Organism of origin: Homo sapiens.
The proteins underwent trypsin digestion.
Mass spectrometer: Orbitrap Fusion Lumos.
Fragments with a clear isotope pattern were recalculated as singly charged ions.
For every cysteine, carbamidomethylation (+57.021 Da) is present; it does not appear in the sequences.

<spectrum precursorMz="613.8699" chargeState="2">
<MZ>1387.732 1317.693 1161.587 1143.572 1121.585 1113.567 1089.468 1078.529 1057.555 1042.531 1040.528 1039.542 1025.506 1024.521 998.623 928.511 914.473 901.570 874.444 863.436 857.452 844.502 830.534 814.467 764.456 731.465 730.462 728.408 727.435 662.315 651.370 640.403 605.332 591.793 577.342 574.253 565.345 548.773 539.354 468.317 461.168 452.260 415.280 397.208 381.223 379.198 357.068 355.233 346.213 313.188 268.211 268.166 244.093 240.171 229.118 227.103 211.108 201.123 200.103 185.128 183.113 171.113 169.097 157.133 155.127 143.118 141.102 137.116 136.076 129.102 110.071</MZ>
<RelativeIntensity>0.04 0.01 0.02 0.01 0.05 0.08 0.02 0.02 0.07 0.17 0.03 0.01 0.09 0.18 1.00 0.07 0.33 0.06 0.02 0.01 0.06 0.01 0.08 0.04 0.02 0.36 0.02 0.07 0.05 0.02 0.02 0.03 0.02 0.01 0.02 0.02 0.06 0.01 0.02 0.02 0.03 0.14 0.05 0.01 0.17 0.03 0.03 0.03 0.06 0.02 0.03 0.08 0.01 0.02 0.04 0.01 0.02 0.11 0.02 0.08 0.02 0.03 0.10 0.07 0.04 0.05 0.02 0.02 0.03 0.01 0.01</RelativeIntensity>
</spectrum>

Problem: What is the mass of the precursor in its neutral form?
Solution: In daltons, 1225.725, from (m/z − 1.00728) × 2.

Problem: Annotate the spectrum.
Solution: 155.127: y1+, 731.465: y6+, 830.534: y7+, 901.570: y8+, 998.623: y9+, 229.118: b2+, 397.208: b4+, 137.116: y1-H2O+, 211.108: b2-H2O+, 379.198: b4-H2O+, 201.123: a2+, 268.166: internal-VPA, 577.342: internal-PETLK(+8)

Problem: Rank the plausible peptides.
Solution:
1. EVPAVPETLK(+8)K(+8), probability 0.99

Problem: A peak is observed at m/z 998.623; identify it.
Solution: The ion y9+ accounts for m/z 998.623: the last 9 residues (PAVPETLKK), charge 1+.

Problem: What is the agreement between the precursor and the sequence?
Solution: Computed m/z 613.8699, giving 0.0 ppm error.